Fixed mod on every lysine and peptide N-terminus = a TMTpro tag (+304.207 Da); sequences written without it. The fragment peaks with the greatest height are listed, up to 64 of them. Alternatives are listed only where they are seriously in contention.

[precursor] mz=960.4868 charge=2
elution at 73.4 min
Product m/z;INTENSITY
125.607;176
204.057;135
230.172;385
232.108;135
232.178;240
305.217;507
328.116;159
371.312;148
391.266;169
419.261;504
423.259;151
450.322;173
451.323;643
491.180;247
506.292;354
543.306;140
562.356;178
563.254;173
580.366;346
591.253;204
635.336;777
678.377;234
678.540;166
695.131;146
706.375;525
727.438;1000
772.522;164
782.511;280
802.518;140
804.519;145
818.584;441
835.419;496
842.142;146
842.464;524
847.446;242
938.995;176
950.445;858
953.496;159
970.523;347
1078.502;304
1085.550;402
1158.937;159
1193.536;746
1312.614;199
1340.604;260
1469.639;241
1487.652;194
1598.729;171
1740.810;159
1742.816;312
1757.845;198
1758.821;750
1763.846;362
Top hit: NSEAEDQDFEK
Estimated probability: 0.99
Modified residues: only the fixed ones
Molecular formula: C69[13C]14H128N16[15N]4O31
Monoisotopic mass: 1918.9405 Da
Precursor mass error: +9.6 ppm
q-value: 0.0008
Protein match: Elongin-A (Eloa, Q8CB77)
Observed mass: 1918.959 Da
Residues whose order the peaks leave open: none
Matched peaks: 451.323 = y1 +K | 580.366 = y2 +E | 727.438 = y3 +F | 842.464 = y4 +D | 970.523 = y5 +Q | 1085.550 = y6 +D | 419.261 = b1 +N | 506.292 = b2 +S | 635.336 = b3 +E | 706.375 = b4 +A | 835.419 = b5 +E | 950.445 = b6 +D | 1078.502 = b7 +Q | 1193.536 = b8 +D | 1340.604 = b9 +F | 1469.639 = b10 +E | 562.356 = y2-H2O | 953.496 = y5-NH3 | 391.266 = a1 | 678.377 = a4 | 1312.614 = a9 | 305.217 = intact tag

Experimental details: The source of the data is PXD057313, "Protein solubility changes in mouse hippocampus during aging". Source species: Mus musculus. Experimental condition: run type: fraction series; material: hippocampus; fraction: 11. Protease: trypsin. Fragmentation by HCD; spectra measured on Orbitrap Exploris 480.